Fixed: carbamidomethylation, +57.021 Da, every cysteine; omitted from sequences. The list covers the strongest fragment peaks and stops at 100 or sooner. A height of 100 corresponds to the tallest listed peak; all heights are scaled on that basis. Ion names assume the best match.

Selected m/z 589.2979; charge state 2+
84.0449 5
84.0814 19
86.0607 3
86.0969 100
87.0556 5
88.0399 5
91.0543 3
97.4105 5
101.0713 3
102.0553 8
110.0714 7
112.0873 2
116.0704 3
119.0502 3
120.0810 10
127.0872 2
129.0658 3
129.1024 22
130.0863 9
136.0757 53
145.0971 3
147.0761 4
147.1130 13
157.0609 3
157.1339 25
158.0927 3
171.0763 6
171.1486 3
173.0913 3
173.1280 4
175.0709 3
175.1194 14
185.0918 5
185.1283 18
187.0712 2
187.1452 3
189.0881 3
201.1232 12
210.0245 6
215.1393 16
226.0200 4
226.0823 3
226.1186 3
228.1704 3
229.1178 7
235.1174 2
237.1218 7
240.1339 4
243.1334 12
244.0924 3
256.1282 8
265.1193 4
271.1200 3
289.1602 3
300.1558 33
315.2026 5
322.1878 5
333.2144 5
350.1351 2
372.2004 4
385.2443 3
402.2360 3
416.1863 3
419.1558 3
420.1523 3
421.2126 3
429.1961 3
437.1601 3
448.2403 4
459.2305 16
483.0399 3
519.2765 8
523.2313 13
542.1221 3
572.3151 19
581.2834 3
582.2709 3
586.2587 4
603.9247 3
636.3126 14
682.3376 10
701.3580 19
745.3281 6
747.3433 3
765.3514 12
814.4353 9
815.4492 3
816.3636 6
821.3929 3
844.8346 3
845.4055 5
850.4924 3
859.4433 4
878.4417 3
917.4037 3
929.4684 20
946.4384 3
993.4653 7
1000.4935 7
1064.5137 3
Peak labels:
y1 175.1194
y2 289.1602
y4 523.2313
y5 636.3126
y6 765.3514
y7 878.4417
y8 993.4653
y9 1064.5137
b2 185.1283
b3 300.1558
y1-NH3 158.0927
y3-CH4SO 372.2004
y4-CH4SO 459.2305
y5-CH4SO 572.3151
y6-CH4SO 701.3580
y6-H2O 747.3433
y8-CH4SO 929.4684
a2 157.1339
internal ADLE 429.1961
immonium E-H2O 84.0449
immonium L/I 86.0969
immonium N 87.0556
immonium D 88.0399
immonium E 102.0553
immonium R-NH3 112.0873
Top hit: LADLELSM[Oxidation]NR (confidence 99%)
Modified residues: oxidation on M8; Formula: C48H84N14O18S; Monoisotopic mass: 1176.5809 Da; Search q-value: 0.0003; Neutral mass: 1176.581 Da

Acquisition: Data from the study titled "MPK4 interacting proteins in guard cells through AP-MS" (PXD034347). This sample is of Arabidopsis thaliana origin. Recorded for this sample: treatment: bait: anti-FLAG immunoprecipitation; extract: anti-FLAG immunoprecipitate. Enzyme used for proteolysis: trypsin. The instrument in this experiment was Q Exactive; ions were fragmented by HCD.